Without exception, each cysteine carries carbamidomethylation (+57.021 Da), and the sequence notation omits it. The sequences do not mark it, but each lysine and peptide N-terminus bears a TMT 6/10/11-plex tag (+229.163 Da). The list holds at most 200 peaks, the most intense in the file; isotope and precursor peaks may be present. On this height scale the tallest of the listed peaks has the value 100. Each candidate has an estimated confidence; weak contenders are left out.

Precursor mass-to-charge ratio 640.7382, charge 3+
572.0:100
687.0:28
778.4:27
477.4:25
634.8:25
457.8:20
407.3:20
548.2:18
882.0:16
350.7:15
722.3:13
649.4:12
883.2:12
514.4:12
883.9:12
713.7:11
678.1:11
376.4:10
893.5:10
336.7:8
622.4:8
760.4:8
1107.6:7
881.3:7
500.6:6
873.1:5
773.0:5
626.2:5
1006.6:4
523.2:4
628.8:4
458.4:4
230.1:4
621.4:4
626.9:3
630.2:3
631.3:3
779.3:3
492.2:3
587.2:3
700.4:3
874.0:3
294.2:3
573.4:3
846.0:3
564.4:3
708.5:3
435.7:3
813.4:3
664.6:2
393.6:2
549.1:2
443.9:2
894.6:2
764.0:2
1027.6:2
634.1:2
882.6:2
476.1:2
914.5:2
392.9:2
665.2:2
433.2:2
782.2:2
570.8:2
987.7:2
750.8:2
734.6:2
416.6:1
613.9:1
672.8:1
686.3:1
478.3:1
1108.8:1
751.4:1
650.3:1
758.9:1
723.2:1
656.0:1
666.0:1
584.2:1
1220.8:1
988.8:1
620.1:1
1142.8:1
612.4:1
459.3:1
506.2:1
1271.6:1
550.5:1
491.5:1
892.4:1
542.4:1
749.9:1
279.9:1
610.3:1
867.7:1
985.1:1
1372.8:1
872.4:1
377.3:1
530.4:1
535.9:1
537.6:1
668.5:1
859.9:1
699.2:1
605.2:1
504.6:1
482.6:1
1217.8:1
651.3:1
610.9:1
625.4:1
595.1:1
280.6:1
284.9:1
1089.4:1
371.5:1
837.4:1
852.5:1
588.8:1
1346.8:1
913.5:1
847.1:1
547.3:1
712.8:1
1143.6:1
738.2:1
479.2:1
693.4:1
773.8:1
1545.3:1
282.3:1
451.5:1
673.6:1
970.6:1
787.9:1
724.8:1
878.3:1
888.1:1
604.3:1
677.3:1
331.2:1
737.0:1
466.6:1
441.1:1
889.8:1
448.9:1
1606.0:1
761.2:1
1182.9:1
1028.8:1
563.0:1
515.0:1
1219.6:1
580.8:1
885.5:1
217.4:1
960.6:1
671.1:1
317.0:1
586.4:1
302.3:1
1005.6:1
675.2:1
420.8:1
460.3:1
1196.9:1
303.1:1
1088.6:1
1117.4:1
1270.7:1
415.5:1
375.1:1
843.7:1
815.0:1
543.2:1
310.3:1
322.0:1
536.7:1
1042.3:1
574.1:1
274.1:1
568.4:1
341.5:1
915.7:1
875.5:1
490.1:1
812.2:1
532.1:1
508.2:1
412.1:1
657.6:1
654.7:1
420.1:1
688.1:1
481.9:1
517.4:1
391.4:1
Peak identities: {"294.2": "b1 2+", "350.7": "b2 2+", "376.4": "y1", "377.3": "y1 iso1", "407.3": "b3 2+", "457.8": "b4 2+", "477.4": "y2", "478.3": "y2 iso1", "514.4": "b5 2+", "548.2": "y3", "549.1": "y3 iso1", "572.0": "b6 2+", "634.8": "prec-H2O 3+", "649.4": "y4", "650.3": "y4 iso1", "678.1": "b8-H2O 2+", "687.0": "b8 2+", "700.4": "b2", "713.7": "b9-H2O 2+", "722.3": "b9 2+", "760.4": "y5-H2O", "761.2": "y5-H2O iso1", "764.0": "b10-H2O 2+", "773.0": "b10 2+", "778.4": "y5", "779.3": "y5 iso1", "813.4": "b3", "893.5": "y6", "894.6": "y6 iso1", "1006.6": "y7", "1107.6": "y8", "1108.8": "y8 iso1"}
Potential peptides:
  KIITLDETATK	very strong, 99%
PTMs: only the fixed ones
Elemental formula: C78[13C]12H157N16[15N]3O25
Bond coverage: 10 of 10
Source protein: Spectrin alpha chain, erythrocytic 1 (Spta1, P08032)
Residues: 529-539
Peptide ends: one end was not made by the enzyme

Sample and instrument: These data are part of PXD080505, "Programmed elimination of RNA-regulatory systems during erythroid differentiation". The study covers Homo sapiens and Mus musculus. Sample details: material: sorted blood reticulocytes; method: TMT multiplexed, SPS-MS3 with FAIMS; fraction: BPRP fraction 02. Digestion: trypsin. Fragmented by CID. Fragment m/z values are accurate only to about 0.5.